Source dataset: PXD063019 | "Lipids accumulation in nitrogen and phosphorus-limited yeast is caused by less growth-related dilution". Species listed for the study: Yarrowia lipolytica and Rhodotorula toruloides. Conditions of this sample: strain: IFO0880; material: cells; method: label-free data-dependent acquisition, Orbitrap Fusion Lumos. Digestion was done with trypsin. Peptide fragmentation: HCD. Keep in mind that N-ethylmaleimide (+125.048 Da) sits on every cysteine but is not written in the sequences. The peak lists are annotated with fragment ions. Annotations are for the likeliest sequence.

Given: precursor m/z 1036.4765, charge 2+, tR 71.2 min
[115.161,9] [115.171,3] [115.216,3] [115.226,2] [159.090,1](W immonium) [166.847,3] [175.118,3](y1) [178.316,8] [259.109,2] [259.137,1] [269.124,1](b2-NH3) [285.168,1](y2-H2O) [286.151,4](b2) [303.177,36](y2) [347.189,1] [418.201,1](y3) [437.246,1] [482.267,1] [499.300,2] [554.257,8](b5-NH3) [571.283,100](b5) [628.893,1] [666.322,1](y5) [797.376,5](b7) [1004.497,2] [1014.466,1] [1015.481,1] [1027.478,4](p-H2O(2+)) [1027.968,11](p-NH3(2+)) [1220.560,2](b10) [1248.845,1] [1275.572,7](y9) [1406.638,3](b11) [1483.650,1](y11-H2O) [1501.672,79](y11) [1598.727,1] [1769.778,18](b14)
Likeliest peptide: REGIDPEPYYWFTDQR
Certainty: 99%
Mods: none
Formula: C95H130N24O29
Theoretical neutral mass: 2070.9436 Da
Precursor mass error: -2.5 ppm
Matched intensity: 86%
Bond coverage: 8 of 15
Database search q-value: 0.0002
Order not fixed by the main ion series: R1-E2, G3-D5, P6-E7, P8-Y10, F12-T13